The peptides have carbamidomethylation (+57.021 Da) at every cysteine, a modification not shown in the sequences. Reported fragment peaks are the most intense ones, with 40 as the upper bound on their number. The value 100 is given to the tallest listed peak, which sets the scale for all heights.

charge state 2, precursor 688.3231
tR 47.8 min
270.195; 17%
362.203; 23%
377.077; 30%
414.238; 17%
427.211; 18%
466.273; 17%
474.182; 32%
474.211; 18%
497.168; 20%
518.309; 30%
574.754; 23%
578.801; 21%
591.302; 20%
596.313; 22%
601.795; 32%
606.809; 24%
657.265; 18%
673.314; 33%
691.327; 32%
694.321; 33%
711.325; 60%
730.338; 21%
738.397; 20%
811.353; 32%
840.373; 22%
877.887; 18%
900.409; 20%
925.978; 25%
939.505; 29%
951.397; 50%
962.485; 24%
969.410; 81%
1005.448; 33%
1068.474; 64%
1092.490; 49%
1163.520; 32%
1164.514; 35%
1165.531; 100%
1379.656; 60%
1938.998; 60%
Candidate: (pyro)-QVPVEEDAYNTK, probability 99%
Modifications: cyclisation to pyroglutamate on the N-terminus
Chemical formula: C60H90N14O23
Mass error: +1.0 ppm
Share of listed intensity explained: 34%
Bonds covered: 7 of 11
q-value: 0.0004
Taxon: Escherichia coli
Observed mass: 1374.632 Da
Matched peaks: 362.203 (y3), 574.754 (y10-NH3++), 596.313 (y5), 711.325 (y6), 840.373 (y7), 951.397 (y8-H2O), 969.410 (y8), 1068.474 (y9), 1165.531 (y10)

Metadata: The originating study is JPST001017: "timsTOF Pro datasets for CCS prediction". Sample species: Escherichia coli. Experimental condition: run type: fraction series; extract: tryptic digest, SCX StageTip fractionation; fraction: SCX fraction 1. The protease used was trypsin. The instrument in this experiment was timsTOF Pro.